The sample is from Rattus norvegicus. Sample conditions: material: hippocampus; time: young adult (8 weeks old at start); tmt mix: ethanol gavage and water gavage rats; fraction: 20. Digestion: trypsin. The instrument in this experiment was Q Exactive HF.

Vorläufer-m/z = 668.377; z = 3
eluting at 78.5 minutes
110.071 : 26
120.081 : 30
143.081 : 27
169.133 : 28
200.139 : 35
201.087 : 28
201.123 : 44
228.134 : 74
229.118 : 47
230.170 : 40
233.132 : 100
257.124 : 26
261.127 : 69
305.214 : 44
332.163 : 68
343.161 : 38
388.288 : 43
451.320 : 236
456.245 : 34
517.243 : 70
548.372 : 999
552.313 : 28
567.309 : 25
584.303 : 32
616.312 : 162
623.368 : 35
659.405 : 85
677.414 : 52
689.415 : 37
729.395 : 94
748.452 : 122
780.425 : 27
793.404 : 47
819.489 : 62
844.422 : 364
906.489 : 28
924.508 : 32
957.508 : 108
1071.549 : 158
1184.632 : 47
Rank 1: M(ox)IAGQVLDINLAAEPK(tmtpro)
Certainty: almost certain, 99%
Formula: C82[13C]7H152N20[15N]2O27S | Matched intensity: 89% | Cleavages seen: 13 of 15 | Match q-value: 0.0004 | Order taken from the database: M1-I2, G4-Q5
Identified fragments:
- 451.320: y1 +K(tmtpro)
- 548.372: y2 +P
- 677.414: y3 +E
- 748.452: y4 +A
- 819.489: y5 +A
- 261.127: b2 +M(ox)I
- 332.163: b3 +A
- 517.243: b5 +GQ
- 616.312: b6 +V
- 729.395: b7 +L
- 844.422: b8 +D
- 957.508: b9 +I
- 1071.549: b10 +N
- 1184.632: b11 +L
- 659.405: y3-H2O
- 552.313: b6-CH4SO
- 780.425: b8-CH4SO
- 233.132: a2
- 143.081: int(AA)
- 200.139: int(QV-CO)
- 201.087: int(AE)
- 201.123: int(LD-CO)
- 228.134: int(QV)
- 229.118: int(LD)
- 257.124: int(AGQ)
- 343.161: int(DIN)
- 456.245: int(QVLD)
- 305.214: whole tag